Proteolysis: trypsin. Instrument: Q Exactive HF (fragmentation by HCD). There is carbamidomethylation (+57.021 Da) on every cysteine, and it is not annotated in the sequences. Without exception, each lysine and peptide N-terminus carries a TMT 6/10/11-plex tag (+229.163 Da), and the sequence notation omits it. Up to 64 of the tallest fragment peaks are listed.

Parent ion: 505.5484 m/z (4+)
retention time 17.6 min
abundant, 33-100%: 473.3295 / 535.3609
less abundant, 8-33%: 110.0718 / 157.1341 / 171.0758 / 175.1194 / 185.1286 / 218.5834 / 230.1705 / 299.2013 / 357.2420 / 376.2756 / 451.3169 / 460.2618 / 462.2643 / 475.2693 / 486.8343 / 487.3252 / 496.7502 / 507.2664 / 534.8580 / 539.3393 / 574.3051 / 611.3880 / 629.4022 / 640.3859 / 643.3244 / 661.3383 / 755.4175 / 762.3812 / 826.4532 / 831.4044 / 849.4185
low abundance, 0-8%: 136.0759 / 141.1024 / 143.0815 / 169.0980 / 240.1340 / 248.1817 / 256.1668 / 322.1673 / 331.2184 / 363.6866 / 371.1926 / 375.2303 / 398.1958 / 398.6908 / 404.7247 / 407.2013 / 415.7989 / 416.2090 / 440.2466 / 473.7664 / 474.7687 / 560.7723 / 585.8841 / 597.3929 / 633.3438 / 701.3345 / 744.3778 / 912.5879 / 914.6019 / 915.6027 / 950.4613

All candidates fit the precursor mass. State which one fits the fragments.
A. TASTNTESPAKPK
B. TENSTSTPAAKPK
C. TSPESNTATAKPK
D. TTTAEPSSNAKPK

B
Matches (b and y ions) = 5 for A, 16 for B, 5 for C and 5 for D.

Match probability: 0.99
Ions assigned:
- 376.2756: y1
- 473.3295: y2
- 415.7989: y3(2+)
- 451.3169: y4(2+)
- 486.8343: y5(2+)
- 535.3609: y6(2+)
- 357.2420: y6(3+)
- 585.8841: y7(2+)
- 629.4022: y8(2+)
- 331.2184: b1
- 460.2618: b2
- 574.3051: b3
- 661.3383: b4
- 762.3812: b5
- 849.4185: b6
- 950.4613: b7
- 643.3244: b4-H2O
- 744.3778: b5-H2O
- 831.4044: b6-H2O
- 633.3438: a4
- 141.1024: PA-CO internal
- 143.0815: AA internal
- 169.0980: PA internal
- 240.1340: PAA internal
- 597.3929: PAAK internal
- 230.1705: whole tag